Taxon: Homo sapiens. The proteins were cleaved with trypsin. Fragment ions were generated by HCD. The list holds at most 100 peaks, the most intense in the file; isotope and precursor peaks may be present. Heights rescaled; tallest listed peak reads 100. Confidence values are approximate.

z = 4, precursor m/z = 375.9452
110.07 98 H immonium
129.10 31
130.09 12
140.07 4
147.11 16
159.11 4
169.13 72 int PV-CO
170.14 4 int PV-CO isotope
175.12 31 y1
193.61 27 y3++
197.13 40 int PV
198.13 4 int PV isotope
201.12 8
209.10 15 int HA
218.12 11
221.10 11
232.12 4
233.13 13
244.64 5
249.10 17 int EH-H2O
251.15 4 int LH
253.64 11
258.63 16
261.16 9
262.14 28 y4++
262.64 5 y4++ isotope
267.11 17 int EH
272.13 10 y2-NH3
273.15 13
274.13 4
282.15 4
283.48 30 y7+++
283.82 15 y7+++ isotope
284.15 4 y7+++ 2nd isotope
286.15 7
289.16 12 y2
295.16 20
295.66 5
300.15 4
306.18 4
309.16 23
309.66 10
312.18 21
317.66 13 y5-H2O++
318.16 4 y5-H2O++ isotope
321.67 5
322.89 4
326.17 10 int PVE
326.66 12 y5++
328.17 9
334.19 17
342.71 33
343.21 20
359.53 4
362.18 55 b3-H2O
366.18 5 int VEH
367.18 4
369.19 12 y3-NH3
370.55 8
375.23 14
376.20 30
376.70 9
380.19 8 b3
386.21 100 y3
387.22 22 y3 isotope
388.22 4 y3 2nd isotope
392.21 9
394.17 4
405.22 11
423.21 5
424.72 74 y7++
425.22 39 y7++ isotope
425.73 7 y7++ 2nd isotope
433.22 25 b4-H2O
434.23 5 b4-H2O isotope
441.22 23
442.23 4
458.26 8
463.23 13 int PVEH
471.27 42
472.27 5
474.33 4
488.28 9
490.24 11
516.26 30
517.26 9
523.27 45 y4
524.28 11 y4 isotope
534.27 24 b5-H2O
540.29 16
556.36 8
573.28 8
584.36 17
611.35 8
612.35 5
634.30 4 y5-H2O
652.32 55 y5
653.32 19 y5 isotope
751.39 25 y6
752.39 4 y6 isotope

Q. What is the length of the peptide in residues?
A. Its length is 13 residues.

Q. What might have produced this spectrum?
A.
* ELHATTPVEHPNR (95%)

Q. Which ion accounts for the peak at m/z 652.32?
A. m/z 652.32 represents y5, namely the last 5 residues (EHPNR), charge 1+.

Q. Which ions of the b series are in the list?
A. b3.